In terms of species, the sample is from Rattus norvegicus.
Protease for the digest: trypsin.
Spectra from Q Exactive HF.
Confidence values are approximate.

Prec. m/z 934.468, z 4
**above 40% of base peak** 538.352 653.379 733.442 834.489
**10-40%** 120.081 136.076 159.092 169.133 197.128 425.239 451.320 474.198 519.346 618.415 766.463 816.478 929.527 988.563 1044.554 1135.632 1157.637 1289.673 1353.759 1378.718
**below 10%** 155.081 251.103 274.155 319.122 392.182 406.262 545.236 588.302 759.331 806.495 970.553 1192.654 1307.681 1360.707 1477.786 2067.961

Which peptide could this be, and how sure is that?
* (tmtpro)-TIVDTPGFGDAVDNSNC(cam)WQPVIDYIDSK(tmtpro) - 99%

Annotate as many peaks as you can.
imm. F	120.081
imm. Y	136.076
int. PG	155.081
imm. W	159.092
int. PV-CO	169.133
int. PV	197.128
int. IDY	392.182
b1	406.262
int. PVID	425.239
y1	451.320
int. PGFGD	474.198
b2	519.346
y2	538.352
int. PGFGDA	545.236
int. PVIDY	588.302
b3	618.415
y3	653.379
b4	733.442
y4	766.463
a5	806.495
b5-H2O	816.478
b5	834.489
y5	929.527
b7-H2O	970.553
b7	988.563
y6	1044.554
b8	1135.632
y7	1157.637
b9	1192.654
b10-H2O	1289.673
b10	1307.681
y9	1353.759
b11-H2O	1360.707
b11	1378.718
b12	1477.786
b17	2067.961

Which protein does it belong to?
Septin-7 (Septin7, Q9WVC0), residues 109 to 136; number of other genes with the same peptide: 1.

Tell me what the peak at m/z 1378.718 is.
Ion: b11. m/z: 1378.718. Corresponds to the first 11 residues (TIVDTPGFGDA), charge 1+.

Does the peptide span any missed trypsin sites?
No missed cleavages.

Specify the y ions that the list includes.
y1, y2, y3, y4, y5, y6, y7 and y9.